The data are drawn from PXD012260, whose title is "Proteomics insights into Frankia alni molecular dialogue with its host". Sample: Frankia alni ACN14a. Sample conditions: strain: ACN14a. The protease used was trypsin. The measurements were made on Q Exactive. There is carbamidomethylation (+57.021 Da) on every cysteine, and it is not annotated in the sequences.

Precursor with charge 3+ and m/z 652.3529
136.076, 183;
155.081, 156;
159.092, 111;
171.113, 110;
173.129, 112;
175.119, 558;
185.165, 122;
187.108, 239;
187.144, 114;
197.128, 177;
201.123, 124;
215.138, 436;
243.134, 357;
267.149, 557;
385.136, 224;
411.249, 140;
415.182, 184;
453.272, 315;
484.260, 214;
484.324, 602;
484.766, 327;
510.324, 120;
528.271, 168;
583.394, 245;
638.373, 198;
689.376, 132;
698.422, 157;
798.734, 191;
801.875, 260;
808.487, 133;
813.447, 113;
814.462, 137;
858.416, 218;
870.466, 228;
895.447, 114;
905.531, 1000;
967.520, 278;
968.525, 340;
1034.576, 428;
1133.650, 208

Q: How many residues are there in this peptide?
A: Its length is 17 residues.

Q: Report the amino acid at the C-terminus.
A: R (arginine).

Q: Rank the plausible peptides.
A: FFDGLELVEPGLQVVHR (confidence 99%)

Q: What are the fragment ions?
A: {"y1": 175.12, "a2": 267.15, "y3": 411.25, "internal DGLE": 415.18, "y8 2+": 453.27, "y4": 510.32, "y5": 638.37, "y7": 808.49, "y8": 905.53, "y9": 1034.58, "y10": 1133.65}